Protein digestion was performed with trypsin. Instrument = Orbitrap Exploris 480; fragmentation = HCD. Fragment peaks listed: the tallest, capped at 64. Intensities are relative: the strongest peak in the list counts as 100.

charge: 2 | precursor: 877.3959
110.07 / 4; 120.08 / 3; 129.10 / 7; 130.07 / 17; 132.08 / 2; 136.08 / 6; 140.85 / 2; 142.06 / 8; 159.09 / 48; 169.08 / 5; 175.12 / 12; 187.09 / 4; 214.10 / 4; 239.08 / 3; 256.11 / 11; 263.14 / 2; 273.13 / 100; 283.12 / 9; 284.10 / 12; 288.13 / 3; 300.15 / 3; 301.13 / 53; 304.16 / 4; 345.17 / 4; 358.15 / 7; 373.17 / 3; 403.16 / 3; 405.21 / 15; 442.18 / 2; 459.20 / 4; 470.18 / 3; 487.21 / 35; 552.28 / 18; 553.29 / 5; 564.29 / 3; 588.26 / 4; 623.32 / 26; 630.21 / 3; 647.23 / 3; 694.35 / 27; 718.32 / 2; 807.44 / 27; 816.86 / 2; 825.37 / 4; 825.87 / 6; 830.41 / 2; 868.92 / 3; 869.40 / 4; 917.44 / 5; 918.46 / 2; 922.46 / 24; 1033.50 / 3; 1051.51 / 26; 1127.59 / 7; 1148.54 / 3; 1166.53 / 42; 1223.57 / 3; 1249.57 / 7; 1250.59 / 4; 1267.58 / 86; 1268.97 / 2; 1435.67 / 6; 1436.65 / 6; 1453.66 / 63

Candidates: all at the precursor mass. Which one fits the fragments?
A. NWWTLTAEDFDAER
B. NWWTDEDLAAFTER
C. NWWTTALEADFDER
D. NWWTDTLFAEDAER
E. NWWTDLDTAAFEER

Selected: B, NWWTDEDLAAFTER. A count of matched b and y ions gives 8 for A, 15 for B, 8 for C, 9 for D and 9 for E.

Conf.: 0.99
Identified fragments: 273.13 a2 | 1267.58 y11 | 1453.66 y12 | 301.13 b2 | 159.09 imm W | 1166.53 y10 | 487.21 b3 | 807.44 y7 | 694.35 y6 | 1051.51 y9 | 623.32 y5 | 922.46 y8 | 552.28 y4 | 405.21 y3 | 175.12 y1 | 284.10 b2-17 | 283.12 b2-18 | 1249.57 y11-18 | 304.16 y2 | 588.26 b4 | 345.17 WW-28 internal | 1033.50 y9-18 | 288.13 WT internal | 120.08 imm F | 373.17 WW internal | 470.18 b3-17 | 300.15 DLA internal | 403.16 WTD internal